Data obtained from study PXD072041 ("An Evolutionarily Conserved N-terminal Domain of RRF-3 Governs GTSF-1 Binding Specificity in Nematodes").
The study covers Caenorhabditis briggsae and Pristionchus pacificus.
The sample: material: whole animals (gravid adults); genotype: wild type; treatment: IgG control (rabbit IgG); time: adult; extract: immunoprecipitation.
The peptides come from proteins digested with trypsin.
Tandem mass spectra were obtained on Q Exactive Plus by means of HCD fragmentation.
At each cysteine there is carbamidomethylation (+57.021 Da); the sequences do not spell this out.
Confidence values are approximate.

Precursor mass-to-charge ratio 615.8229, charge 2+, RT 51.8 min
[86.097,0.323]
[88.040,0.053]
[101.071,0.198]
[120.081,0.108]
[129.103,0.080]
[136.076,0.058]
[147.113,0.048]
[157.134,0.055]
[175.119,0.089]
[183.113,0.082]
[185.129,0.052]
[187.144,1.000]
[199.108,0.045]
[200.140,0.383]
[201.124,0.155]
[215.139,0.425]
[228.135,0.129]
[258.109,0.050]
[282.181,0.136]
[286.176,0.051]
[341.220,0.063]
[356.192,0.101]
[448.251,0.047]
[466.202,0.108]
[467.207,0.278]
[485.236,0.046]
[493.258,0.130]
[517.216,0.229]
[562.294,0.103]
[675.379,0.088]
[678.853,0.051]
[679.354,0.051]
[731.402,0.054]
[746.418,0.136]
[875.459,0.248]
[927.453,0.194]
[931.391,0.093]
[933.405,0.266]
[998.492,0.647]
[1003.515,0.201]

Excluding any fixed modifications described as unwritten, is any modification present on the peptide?
The answer is no.

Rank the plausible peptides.
NLQEALNTTAR
P(correct): 0.90

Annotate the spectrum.
imm(L/I) 86.097, imm(Q) 101.071, y1 175.119, a2 200.140, b2 228.135, b3 356.192, y4 448.251, b4 485.236, y9-H2O++ 493.258, y5 562.294, y6 675.379, y7 746.418, y8 875.459, y9 1003.515

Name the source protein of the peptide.
CHK kinase-like domain-containing protein (WBGene00095510, A0A8R1U553, Pristionchus pacificus), residues 23 to 33.